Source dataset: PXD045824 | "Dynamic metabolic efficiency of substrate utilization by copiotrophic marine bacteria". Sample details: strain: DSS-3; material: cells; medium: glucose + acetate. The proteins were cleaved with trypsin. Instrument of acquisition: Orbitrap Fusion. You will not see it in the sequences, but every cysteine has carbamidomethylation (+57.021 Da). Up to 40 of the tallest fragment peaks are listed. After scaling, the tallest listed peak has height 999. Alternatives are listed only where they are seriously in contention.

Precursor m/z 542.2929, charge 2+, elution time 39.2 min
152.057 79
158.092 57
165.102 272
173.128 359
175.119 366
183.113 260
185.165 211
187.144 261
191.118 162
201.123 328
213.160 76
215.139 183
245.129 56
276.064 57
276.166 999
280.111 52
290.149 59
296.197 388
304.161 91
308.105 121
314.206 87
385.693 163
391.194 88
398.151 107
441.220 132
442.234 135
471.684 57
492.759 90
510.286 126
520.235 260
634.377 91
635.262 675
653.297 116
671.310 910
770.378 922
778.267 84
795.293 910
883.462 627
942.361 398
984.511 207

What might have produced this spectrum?
1. VTLVETHER 0.99

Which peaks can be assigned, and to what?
[(158.092, "y1-NH3"), (173.128, "a2"), (175.119, "y1"), (183.113, "b2-H2O"), (185.165, "LV-CO internal"), (187.144, "TL-CO internal"), (201.123, "b2"), (213.160, "LV internal"), (215.139, "TL internal"), (296.197, "b3-H2O"), (304.161, "y2"), (314.206, "b3"), (385.693, "y6^2"), (441.220, "y3"), (442.234, "y7^2"), (492.759, "y8^2"), (653.297, "y5-H2O"), (671.310, "y5"), (770.378, "y6"), (883.462, "y7"), (984.511, "y8")]
Looks chimeric with: AAFCDEDTR (2+, m/z 542.72): y2 276.166, b3 290.149, y3 391.194, y4 520.235, y5 635.262, y6 795.293, y7 942.361